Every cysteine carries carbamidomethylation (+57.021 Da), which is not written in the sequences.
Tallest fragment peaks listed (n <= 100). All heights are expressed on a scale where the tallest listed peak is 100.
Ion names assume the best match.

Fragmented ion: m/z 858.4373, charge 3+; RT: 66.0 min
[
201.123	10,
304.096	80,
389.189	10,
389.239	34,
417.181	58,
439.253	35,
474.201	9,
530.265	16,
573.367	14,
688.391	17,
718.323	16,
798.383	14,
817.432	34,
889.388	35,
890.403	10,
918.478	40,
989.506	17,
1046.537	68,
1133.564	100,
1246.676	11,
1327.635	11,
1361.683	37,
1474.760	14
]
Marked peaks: 389.239: y(3)+ | 573.367: y(5)+ | 688.391: y(6)+ | 817.432: y(7)+ | 918.478: y(8)+ | 989.506: y(9)+ | 1046.537: y(10)+ | 1133.564: y(11)+ | 1361.683: y(13)+ | 1474.760: y(14)+ | 304.096: b(3)+ | 417.181: b(4)+ | 530.265: b(5)+ | 718.323: b(7)+ | 889.388: b(9)+ | 1327.635: b(13)+ | 201.123: IS internal | 439.253: PLLD internal
Suggested sequence: DGMLLGMGNPLLDISGATEDAILEK
Probability correct: 90%
Not ruled out: none in contention
Precursor error: +5.3 ppm; Source protein: Adenosine kinase (NEZAVI_LOCUS13563, A0A9P0HM89); Protein's organism: Nezara viridula; Measured neutral mass: 2572.290 Da; Residues the ladder does not order: D1-M3, G6-M7, G8-N9, P10-L11, A21-I22, L23-K25

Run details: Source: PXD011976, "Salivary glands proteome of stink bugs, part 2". The sample originates from Nezara viridula. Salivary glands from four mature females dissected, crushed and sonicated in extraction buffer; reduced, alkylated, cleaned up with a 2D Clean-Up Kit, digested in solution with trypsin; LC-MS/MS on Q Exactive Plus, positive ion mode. Sample details: material: salivary glands; sex and stage: mature female; extract: soluble protein extract, trypsin digest. The proteins had been digested by trypsin. The peptides were measured on Q Exactive Plus.